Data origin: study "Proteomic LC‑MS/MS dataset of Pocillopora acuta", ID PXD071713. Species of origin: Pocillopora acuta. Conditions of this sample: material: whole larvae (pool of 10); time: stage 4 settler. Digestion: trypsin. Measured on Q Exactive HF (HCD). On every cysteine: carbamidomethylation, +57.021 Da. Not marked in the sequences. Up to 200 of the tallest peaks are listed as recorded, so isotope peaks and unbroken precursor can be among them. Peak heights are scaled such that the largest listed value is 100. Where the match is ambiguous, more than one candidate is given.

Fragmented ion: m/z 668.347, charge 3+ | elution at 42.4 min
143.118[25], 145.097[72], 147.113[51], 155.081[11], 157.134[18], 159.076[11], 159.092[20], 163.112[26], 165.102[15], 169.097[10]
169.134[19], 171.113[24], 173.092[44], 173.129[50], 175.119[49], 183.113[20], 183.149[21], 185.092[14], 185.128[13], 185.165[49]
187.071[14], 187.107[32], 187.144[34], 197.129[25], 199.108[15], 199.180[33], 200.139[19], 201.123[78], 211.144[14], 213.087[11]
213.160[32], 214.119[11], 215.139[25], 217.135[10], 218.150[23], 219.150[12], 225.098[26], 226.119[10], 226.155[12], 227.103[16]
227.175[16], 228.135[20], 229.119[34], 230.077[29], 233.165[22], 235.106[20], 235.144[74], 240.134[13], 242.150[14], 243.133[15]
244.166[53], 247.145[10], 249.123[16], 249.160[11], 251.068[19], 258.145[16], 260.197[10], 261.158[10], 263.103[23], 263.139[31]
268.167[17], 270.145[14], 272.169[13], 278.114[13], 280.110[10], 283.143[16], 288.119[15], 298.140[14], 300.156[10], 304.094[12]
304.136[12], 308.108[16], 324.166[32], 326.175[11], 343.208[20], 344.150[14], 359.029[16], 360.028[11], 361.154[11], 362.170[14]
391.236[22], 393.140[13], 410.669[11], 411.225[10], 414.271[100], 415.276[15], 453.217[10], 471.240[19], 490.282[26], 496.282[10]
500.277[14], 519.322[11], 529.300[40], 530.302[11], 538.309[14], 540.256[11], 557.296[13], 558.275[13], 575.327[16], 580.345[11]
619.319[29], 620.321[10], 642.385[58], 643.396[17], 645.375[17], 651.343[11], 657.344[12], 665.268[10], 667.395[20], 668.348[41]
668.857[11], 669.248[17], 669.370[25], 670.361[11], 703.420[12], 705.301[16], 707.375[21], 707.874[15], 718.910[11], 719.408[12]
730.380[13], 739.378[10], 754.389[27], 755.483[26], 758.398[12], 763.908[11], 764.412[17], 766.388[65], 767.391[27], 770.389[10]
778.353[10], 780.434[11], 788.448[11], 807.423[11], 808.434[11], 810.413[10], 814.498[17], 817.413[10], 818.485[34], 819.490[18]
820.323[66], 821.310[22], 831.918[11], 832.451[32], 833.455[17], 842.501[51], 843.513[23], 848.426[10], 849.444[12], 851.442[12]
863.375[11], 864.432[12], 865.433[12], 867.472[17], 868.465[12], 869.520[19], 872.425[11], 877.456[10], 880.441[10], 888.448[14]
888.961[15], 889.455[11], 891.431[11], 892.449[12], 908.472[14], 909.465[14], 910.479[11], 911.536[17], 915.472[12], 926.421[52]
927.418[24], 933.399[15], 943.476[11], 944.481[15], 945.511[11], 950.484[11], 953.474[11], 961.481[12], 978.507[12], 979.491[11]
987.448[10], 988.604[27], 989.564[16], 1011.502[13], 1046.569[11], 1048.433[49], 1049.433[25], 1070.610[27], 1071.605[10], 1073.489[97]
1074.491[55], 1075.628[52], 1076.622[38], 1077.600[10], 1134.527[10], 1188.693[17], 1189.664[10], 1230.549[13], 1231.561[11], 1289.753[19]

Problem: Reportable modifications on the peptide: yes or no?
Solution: Yes. Modification(s): oxidation on M6.

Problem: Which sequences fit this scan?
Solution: SHVFSM(+15.99)DIDLSLLDPVAK
Confidence: 0.90

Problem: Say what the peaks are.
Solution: y(4) at 414.271; y(2)-NH3 at 201.123; b(7) at 820.323; y(6) at 642.385; y(1) at 147.113; y(8) at 842.501; b(9) at 1048.433; precursor+++ at 668.348; y(5) at 529.300; b(3) at 324.166; y(10) at 1070.610; b(2) at 225.098; b(9) isotope at 1049.433; y(2) at 218.150; b(4) at 471.240; y(2)-H2O at 200.139; int(PVA) at 268.167; b(6) at 705.301; y(4) isotope at 415.276; b(8) at 933.399; b(6)-H2O++ at 344.150; b(5) at 558.275; b(11)-H2O at 1230.549; y(15)-NH3++ at 831.918; b(7)++ at 410.669; y(5) isotope at 530.302; b(11)-H2O isotope at 1231.561; b(5)-H2O at 540.256; b(4)-H2O at 453.217; y(10) isotope at 1071.605
Probably mixed in: YVFCFEFPAR [z=2] - y(1) at 175.119; b(2) at 263.139; y(3) at 343.208; y(5) at 619.319; y(6) at 766.388; y(7) at 926.421; y(8) at 1073.489